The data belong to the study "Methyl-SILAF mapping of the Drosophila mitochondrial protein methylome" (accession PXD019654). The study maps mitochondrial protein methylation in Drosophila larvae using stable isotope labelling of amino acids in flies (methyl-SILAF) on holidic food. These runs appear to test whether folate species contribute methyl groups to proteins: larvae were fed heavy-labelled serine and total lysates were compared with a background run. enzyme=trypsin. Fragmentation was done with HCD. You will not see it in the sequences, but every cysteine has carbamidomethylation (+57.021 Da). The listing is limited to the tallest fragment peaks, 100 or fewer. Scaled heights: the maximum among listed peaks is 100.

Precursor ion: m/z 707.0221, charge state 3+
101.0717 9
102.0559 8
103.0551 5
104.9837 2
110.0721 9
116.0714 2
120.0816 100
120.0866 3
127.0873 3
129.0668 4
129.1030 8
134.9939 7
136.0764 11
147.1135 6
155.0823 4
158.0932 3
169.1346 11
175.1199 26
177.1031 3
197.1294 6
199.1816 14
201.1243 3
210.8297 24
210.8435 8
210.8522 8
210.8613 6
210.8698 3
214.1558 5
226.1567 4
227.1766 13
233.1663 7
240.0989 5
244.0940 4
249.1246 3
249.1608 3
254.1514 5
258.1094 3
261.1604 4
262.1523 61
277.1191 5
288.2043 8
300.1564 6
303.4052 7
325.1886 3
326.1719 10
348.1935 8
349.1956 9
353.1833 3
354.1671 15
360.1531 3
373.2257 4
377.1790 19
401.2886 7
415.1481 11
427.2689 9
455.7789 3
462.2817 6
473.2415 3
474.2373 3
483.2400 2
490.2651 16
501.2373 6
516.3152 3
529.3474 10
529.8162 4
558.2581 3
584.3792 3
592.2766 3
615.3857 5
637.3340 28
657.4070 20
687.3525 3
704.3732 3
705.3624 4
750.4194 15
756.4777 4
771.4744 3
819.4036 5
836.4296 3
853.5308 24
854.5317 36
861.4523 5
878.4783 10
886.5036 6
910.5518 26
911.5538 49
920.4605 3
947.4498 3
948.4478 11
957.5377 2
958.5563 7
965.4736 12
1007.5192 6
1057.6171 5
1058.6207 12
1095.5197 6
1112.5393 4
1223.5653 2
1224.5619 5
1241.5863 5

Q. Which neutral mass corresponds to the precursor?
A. By the relation M = (m/z − 1.00728) × 3, M is 2118.044 Da.

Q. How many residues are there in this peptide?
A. Its length is 17 residues.

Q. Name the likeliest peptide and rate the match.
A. QLEHTLNEFEQLFLN(+0.98)SR
Match confidence: 98%

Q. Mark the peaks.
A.
120.0816 → imm F
262.1523 → y2
637.3340 → y5
175.1199 → y1
377.1790 → y3
490.2651 → y4
750.4194 → y6
354.1671 → b3-NH3
965.4736 → b8
948.4478 → b8-NH3
878.4783 → y7
101.0717 → a1
110.0721 → imm H
102.0559 → imm E
233.1663 → internal-LF-CO
1095.5197 → b9-NH3
1007.5192 → y8
277.1191 → internal-EF
214.1558 → a2
819.4036 → b7-NH3
240.0989 → internal-EQ-H2O
861.4523 → y7-NH3
1224.5619 → b10-NH3
1241.5863 → b10
1112.5393 → b9
705.3624 → b6-NH3
261.1604 → internal-LF
244.0940 → internal-NE
474.2373 → b8-H2O++
258.1094 → internal-EQ
704.3732 → b6-H2O
249.1246 → internal-EF-CO
592.2766 → b5-NH3
836.4296 → b7
473.2415 → y4-NH3
158.0932 → y1-NH3
920.4605 → b15-H2O++
353.1833 → b3-H2O
360.1531 → y3-NH3
483.2400 → b8++
1223.5653 → b10-H2O

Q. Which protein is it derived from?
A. GH16740p (GstT4, Q8MRM0), residues 142 to 158; number of other genes with the same peptide: 1.

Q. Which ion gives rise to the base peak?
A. That's imm F at m/z 120.0816, in other words the immonium ion of phenylalanine.

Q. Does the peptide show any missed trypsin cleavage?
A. Count: 0.